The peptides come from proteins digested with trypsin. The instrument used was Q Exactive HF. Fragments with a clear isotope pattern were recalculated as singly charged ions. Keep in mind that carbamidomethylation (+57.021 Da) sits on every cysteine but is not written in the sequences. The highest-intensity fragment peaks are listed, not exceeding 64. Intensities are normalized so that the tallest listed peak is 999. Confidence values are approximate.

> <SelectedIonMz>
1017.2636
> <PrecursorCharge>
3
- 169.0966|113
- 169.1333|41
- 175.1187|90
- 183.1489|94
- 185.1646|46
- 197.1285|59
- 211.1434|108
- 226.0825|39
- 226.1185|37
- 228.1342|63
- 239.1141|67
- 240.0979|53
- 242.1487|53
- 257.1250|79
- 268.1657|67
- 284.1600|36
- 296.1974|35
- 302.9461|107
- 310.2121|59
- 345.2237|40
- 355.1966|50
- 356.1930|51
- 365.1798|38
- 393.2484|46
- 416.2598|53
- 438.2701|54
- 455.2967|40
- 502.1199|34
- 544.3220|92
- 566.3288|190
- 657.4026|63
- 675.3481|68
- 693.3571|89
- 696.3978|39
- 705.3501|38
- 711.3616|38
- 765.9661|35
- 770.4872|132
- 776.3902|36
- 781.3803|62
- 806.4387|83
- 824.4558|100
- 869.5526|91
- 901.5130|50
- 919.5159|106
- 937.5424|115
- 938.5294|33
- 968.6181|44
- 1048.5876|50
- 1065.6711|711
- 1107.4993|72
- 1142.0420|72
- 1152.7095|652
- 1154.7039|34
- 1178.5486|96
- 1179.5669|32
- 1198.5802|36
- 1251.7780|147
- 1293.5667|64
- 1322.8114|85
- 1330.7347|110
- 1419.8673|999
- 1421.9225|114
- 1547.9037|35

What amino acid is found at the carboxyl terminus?
R, arginine.

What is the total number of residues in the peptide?
30 residues.

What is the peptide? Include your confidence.
AGPPSTTVLLQPLVQQPAVSPVVLIQGAIR
Estimated confidence: confident

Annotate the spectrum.
y14 (1419.8673), y10 (1065.6711), y11 (1152.7095), int(PLVQQ) (566.3288), y12 (1251.7780), y7 (770.4872), b10 (937.5424), int(PA) (169.0966), int(PL) (211.1434), b10-H2O (919.5159), b9 (824.4558), int(PL-CO) (183.1489), y5 (544.3220), y8 (869.5526), y1 (175.1187), b8-H2O (693.3571), y13 (1322.8114), b9-H2O (806.4387), int(QQ) (257.1250), int(PAV) (268.1657), y6 (657.4026), int(VQ) (228.1342), int(PV) (197.1285), int(PLV) (310.2121), int(QPLV) (438.2701), y4 (416.2598), int(LQ) (242.1487), int(VQQ) (356.1930), int(PAVS) (355.1966), y9 (968.6181), int(PV-CO) (169.1333), b8 (711.3616), b3 (226.1185), int(VSP) (284.1600), y15 (1547.9037), int(PVV) (296.1974), y15-NH3(2+) (765.9661)